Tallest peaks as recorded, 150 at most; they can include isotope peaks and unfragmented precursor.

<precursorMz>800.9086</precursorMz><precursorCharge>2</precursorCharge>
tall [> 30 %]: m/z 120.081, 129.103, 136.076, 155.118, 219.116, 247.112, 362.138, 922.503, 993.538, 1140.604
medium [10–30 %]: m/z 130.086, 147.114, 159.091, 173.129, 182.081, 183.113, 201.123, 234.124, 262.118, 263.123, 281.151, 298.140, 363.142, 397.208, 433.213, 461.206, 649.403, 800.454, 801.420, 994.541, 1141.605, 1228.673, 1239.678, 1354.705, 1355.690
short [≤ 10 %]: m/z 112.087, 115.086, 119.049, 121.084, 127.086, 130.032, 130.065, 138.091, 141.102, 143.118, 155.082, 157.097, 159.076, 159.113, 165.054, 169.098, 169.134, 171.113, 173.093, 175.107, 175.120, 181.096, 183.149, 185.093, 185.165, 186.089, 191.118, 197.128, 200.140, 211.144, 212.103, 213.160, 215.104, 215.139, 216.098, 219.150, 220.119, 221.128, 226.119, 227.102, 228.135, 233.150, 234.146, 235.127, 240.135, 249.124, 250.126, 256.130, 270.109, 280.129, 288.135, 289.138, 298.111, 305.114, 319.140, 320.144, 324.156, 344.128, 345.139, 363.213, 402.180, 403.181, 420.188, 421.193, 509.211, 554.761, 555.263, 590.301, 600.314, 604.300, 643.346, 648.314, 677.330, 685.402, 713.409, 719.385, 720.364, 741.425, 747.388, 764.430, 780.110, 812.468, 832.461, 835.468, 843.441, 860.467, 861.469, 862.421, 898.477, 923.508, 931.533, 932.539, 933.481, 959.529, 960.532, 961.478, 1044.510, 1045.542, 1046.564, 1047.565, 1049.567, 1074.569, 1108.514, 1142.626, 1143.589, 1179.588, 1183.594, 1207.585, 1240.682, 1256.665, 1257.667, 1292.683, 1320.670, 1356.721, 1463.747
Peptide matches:
  M(ox)VDVFASADRVIVY, 0.99
PTMs: oxidation on M1
Molecular formula: C72H113N17O22S
Monoisotopic mass: 1599.7967 Da
Intensity explained: 54%
From protein: Uncharacterized protein (NITMOv2_4221, A0A0K2GI29)
Position in protein: 168-181
Organism: Nitrospira moscoviensis
Marked peaks:
- 112.087: immonium R-NH3
- 120.081: immonium F
- 121.084: immonium F M+1
- 136.076: immonium Y
- 159.076: int(AS)
- 182.081: y1
- 183.113: b2-CH4SO
- 185.165: int(VI-CO)
- 213.160: int(VI)
- 215.104: int(VD)
- 219.116: a2
- 220.119: a2 M+1
- 247.112: b2
- 281.151: y2
- 298.140: b3-CH4SO
- 344.128: b3-H2O
- 345.139: int(ASAD)
- 362.138: b3
- 363.142: b3 M+1
- 397.208: b4-CH4SO
- 433.213: a4
- 461.206: b4
- 554.761: b10(2+)
- 555.263: b10(2+) M+1
- 604.300: b11(2+)
- 649.403: y5
- 764.430: y6
- 835.468: y7
- 922.503: y8
- 923.508: y8 M+1
- 993.538: y9
- 994.541: y9 M+1
- 1044.510: b10-CH4SO
- 1108.514: b10
- 1140.604: y10
- 1141.605: y10 M+1
- 1143.589: b11-CH4SO
- 1179.588: a11
- 1207.585: b11
- 1239.678: y11
- 1240.682: y11 M+1
- 1256.665: b12-CH4SO
- 1257.667: b12-CH4SO M+1
- 1320.670: b12
- 1354.705: y12

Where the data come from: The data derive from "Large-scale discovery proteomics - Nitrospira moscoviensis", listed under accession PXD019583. Source species: Nitrospira moscoviensis. The proteins had been digested by trypsin. The experiment used Q Exactive as its mass spectrometer.